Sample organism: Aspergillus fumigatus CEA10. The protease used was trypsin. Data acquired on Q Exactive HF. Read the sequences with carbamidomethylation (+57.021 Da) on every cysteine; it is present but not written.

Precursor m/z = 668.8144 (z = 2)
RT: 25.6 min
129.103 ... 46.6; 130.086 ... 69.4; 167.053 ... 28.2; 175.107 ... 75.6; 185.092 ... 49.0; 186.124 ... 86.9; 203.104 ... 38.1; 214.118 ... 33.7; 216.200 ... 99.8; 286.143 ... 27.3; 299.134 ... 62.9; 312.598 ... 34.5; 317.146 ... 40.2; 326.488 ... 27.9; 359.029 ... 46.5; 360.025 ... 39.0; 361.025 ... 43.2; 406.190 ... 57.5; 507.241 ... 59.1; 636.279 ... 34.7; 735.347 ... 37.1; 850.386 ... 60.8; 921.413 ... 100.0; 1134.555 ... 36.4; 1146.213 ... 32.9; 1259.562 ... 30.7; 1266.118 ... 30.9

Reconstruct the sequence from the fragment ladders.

The neutral mass is 1335.614 Da for the 2+ precursor at m/z 668.8144.

Start at 19.018 (water plus a proton) and follow the y series from the C-terminus:
y? 406.190: +387.172 = a stretch of undetermined residues
y? 507.241: +101.051 = T
y? 636.279: +129.038 = E
y? 735.347: +99.068 = V
y? 850.386: +115.039 = D
y? 921.413: +71.027 = A
Gap from the last y ion to MH+: 415.21 = a stretch of undetermined residues

The b series goes from the N-terminus, and its starting value is a proton (1.007):
b2 203.104: +202.097 = a gap that could be A + M, or T + T
b3 317.146: +114.042 = N

Between the cleavages of b 317.146 and y 921.413, by the precursor mass: 99.07 = V

The steps fix [gap 202.097]NVADVET[gap 387.172], where a mass stands for residues that they leave open.

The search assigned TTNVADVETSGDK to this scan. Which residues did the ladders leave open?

202.097 = TT (calculated 202.095)
387.172 = SGDK (calculated 387.175)
Calculated mass 1335.615 Da; observed 1335.614 Da.

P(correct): 0.99
Fragment annotation:
129.10	y1-H2O
130.09	y1-NH3
175.11	a2
185.09	b2-H2O
186.12	internal NV-CO
203.10	b2
214.12	internal NV
299.13	b3-H2O
317.15	b3
406.19	y4
507.24	y5
636.28	y6
735.35	y7
850.39	y8
921.41	y9